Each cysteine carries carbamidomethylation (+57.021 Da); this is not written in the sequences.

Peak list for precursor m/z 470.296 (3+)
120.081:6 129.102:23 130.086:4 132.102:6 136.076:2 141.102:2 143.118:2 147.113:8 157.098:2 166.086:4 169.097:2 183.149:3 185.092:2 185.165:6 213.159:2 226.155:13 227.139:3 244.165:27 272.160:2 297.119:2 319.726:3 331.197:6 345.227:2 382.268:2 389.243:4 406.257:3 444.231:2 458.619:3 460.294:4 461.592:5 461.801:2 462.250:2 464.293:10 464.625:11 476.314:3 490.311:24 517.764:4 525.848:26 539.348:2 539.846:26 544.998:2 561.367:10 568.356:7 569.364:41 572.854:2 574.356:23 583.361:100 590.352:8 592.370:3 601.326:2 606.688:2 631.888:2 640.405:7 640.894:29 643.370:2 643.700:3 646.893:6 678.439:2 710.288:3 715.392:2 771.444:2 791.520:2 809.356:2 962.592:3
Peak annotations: [(147.11, "y1"), (244.17, "y2"), (331.20, "y3"), (601.33, "y6"), (213.16, "b2"), (319.73, "b5 2+"), (461.80, "b8 2+"), (490.31, "b9 2+"), (539.85, "b10 2+"), (583.36, "b11 2+"), (631.89, "b12 2+"), (129.10, "y1-H2O"), (130.09, "y1-NH3"), (226.16, "y2-H2O"), (227.14, "y2-NH3"), (157.10, "y3-H2O 2+"), (590.35, "y11-NH3 2+"), (646.89, "y12-NH3 2+"), (678.44, "b6-NH3"), (791.52, "b7-NH3"), (962.59, "b9-NH3"), (574.36, "b11-H2O 2+"), (185.17, "a2"), (464.29, "prec-H2O 3+"), (464.63, "prec-NH3 3+"), (185.09, "int. SP")]
Best candidate: VIRIRGINGVSPK
Estimated probability: 0.99
Modified residues: none; Monoisotopic mass: 1407.8674 Da; Explained intensity: 61%; Bond coverage: 8 of 12; Taxon: Homo sapiens; Neutral mass: 1407.866 Da; Cleavage: one end was not made by the enzyme; Residues the ladder does not order: V1-I2, R3-R5, G6-I7

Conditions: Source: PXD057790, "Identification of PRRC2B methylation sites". Species: Homo sapiens. Recorded for this sample: strain: HEK 293T; extract: chymotrypsin digest. Proteolysis: chymotrypsin. Acquisition details: instrument Q Exactive, fragmentation HCD.